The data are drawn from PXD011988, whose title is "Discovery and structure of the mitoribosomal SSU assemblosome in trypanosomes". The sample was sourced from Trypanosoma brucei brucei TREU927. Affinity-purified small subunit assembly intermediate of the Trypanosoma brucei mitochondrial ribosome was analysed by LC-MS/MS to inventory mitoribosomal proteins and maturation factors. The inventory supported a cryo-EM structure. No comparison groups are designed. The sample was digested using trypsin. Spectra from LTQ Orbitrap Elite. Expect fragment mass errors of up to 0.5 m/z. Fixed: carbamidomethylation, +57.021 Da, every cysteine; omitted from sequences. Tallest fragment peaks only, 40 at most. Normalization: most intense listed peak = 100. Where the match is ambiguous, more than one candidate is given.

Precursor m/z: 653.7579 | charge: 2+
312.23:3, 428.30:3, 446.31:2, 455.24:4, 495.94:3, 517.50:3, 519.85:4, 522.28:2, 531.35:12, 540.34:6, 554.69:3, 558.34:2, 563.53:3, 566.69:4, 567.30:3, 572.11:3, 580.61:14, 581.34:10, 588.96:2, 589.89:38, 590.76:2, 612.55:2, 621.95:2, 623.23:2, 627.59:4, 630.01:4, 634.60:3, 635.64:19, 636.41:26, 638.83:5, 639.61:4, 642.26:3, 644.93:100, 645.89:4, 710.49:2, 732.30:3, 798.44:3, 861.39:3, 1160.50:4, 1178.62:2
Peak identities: {"446.31": "y4", "798.44": "y7", "580.61": "b5", "861.39": "b7", "1160.50": "b10", "428.30": "y4-H2O", "644.93": "precursor-H2O^2"}
Match: YSEEANEEAVK with a calcium ion in place of two protons (+37.947 Da); the site is not settled
Estimated confidence: good
Other possibilities: none
Measured neutral mass: 1305.501 Da